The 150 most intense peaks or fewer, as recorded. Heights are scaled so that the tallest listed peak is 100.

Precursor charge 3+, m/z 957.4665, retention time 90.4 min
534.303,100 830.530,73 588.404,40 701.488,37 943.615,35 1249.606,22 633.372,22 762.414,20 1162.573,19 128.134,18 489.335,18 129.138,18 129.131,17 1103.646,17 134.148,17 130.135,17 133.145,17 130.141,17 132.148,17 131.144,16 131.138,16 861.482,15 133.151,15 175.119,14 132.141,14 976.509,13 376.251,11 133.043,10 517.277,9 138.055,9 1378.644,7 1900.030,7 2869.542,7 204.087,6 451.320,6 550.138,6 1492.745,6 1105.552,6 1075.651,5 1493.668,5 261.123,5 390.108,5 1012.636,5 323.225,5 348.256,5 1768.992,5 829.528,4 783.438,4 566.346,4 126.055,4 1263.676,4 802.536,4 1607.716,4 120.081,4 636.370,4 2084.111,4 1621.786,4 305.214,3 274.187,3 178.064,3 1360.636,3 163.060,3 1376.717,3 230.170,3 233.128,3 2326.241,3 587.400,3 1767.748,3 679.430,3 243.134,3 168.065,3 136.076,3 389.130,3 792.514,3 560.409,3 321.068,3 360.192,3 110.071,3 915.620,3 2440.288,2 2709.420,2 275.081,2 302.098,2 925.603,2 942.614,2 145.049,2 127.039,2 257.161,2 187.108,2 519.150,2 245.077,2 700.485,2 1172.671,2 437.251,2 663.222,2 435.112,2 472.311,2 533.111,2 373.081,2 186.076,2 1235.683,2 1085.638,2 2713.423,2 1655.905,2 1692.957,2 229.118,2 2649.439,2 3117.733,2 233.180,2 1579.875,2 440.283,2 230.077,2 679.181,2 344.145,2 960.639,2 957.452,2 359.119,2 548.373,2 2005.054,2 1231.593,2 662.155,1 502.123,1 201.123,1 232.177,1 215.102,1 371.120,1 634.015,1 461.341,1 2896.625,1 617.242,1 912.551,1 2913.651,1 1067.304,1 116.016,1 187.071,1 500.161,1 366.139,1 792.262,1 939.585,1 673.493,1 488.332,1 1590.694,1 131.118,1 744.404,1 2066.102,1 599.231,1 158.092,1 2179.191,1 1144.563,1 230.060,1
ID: [+304.2071]-ALVLELC[+57.0215]C[+57.0215]NDESGEDVEVPYVR, probability 0.99
Mods: a TMTpro tag on the N-terminus, carbamidomethylation on C7 and carbamidomethylation on C8
Molecular formula: C116[13C]7H197N29[15N]2O43S2
Theoretical neutral mass: 2869.3799 Da
Precursor error: -0.8 ppm
Organism: Rattus norvegicus
Stretches of unproven order: none
Ions assigned: 128.13 [reporter], 129.13 [reporter], 129.14 [reporter], 130.14 [reporter], 130.14 [reporter], 131.14 [reporter], 131.14 [reporter], 132.14 [reporter], 132.15 [reporter], 133.04 [imm(C(cam))], 133.15 [reporter], 133.15 [reporter], 134.15 [reporter], 136.08 [imm(Y)], 158.09 [y(1)-NH3], 175.12 [y(1)], 187.07 [int(GE)], 187.11 [int(DV-CO)], 201.12 [int(VE-CO)], 215.10 [int(DV)], 229.12 [int(VE)], 230.08 [int(ND)], 233.13 [int(PY-CO)], 243.13 [int(LE)], 245.08 [int(DE)], 257.16 [y(2)-NH3], 261.12 [int(PY)], 274.19 [y(2)], 275.08 [int(C[+57.0215]N)], 302.10 [int(GED)], 305.21 [cleaved tag], 321.07 [int(C[+57.0215]C[+57.0215])], 344.15 [int(EDV)], 348.26 [a(1)], 359.12 [int(NDE)], 360.19 [int(VPY)], 376.25 [b(1)], 389.13 [int(DESG)], 390.11 [int(C[+57.0215]ND)], 435.11 [int(C[+57.0215]C[+57.0215]N)], 437.25 [y(3)], 461.34 [a(2)], 489.34 [b(2)], 517.28 [y(4)-NH3], 519.15 [int(C[+57.0215]NDE)], 534.30 [y(4)], 550.14 [int(C[+57.0215]C[+57.0215]ND)], 560.41 [a(3)], 588.40 [b(3)], 633.37 [y(5)], 673.49 [a(4)], 701.49 [b(4)], 744.40 [y(6)-H2O], 762.41 [y(6)], 802.54 [a(5)], 830.53 [b(5)], 861.48 [y(7)], 915.62 [a(6)], 925.60 [b(6)-H2O], 943.62 [b(6)], 976.51 [y(8)], 1075.65 [a(7)], 1085.64 [b(7)-H2O], 1103.65 [b(7)], 1105.55 [y(9)], 1144.56 [y(10)-H2O], 1162.57 [y(10)], 1231.59 [y(11)-H2O], 1235.68 [a(8)], 1249.61 [y(11)], 1263.68 [b(8)], 1360.64 [y(12)-H2O], 1378.64 [y(12)], 1492.75 [b(10)], 1493.67 [y(13)], 1590.69 [y(14)-NH3], 1607.72 [y(14)], 1621.79 [b(11)], 1767.75 [y(15)]

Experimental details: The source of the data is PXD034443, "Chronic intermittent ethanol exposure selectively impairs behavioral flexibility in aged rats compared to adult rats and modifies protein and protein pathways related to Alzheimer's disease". The sample was taken from Rattus norvegicus. The sample: material: hippocampus; time: aged (70 weeks old at start); tmt mix: ethanol gavage and water gavage rats; fraction: 19. Digested with trypsin. The data come from Q Exactive HF.